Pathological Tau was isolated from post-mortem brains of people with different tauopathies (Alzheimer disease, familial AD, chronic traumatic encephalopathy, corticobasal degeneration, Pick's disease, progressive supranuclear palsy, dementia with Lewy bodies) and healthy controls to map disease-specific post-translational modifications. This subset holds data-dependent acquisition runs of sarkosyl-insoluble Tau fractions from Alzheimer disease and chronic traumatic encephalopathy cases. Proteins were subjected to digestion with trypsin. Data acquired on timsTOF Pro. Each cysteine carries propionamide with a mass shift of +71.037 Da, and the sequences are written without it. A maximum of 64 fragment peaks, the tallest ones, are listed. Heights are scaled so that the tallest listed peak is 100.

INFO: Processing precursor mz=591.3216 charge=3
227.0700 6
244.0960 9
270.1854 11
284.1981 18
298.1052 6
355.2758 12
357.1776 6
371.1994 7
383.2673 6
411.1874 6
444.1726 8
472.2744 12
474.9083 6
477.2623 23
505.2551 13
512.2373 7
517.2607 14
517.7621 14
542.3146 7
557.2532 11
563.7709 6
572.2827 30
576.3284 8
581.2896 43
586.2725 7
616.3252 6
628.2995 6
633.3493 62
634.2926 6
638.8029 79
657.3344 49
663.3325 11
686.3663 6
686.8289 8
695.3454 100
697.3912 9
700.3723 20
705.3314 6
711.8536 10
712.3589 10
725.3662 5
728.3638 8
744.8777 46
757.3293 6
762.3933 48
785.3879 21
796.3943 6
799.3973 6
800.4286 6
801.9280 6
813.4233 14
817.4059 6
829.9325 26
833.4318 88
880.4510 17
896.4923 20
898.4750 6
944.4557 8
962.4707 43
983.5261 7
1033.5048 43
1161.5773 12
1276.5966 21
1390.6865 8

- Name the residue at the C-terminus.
  That is lysine (K).

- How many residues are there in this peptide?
  Residues: 16.

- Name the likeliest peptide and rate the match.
  LGLVLDQAEAEGVCRK
Assignment confidence: firm, 99%

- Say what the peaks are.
  b3 284.20
int. LDQ 357.18
b4 383.27
int. DQAE 444.17
y3 477.26
y9++ 517.26
y9++ isotope 517.76
y10-H2O++ 572.28
y4 576.33
y10++ 581.29
y5-NH3 616.33
y5 633.35
y11++ 638.80
y12-NH3++ 686.83
y12++ 695.35
y13++ 744.88
y6 762.39
b15++ 813.42
y15++ 829.93
y7 833.43
y8-H2O 944.46
y8 962.47
y9 1033.50
y10 1161.58
y11 1276.60